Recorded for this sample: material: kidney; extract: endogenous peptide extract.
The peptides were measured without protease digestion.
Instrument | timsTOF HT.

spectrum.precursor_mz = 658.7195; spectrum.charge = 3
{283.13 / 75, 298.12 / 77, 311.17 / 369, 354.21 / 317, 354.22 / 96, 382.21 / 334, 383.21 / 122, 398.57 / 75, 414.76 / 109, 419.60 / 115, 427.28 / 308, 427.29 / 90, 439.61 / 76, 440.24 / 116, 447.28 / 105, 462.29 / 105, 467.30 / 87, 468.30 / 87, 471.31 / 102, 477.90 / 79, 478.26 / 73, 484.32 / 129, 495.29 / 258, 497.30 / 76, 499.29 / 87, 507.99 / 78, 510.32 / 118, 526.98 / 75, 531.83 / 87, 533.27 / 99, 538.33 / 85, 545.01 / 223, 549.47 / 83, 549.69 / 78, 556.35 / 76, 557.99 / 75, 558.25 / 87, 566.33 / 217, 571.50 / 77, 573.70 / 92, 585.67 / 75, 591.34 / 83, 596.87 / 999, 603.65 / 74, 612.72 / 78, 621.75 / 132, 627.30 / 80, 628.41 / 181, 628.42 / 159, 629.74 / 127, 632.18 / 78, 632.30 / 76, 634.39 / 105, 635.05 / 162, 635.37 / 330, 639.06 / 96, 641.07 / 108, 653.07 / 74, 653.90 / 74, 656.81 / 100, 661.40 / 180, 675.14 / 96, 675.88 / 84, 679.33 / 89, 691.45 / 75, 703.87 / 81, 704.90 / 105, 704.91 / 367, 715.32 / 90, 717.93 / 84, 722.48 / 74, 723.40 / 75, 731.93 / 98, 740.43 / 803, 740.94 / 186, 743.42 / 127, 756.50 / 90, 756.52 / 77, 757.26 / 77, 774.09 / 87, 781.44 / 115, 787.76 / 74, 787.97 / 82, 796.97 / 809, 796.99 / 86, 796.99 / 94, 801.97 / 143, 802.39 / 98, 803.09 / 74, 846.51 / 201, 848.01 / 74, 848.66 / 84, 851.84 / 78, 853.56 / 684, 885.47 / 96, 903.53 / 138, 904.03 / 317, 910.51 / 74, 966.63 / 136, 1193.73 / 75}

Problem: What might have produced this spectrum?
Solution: APNVLASEPEIPKGIRAVL
Chance of being right: 99%

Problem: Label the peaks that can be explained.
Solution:
- 311.17: int PNV
- 354.21: a4
- 382.21: b4
- 427.28: y8^2
- 478.26: b5-NH3
- 495.29: b5
- 538.33: a6
- 566.33: b6
- 596.87: y11^2
- 628.41: y6
- 661.40: y12^2
- 704.91: y13^2
- 731.93: y14-NH3^2
- 740.43: y14^2
- 756.52: y7
- 787.97: y15-H2O^2
- 796.97: y15^2
- 846.51: y16^2
- 853.56: y8
- 903.53: y17^2
- 966.63: y9

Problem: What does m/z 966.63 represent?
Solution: The peak at m/z 966.63 is the ion y9, which here means the last 9 residues (IPKGIRAVL), charge 1+.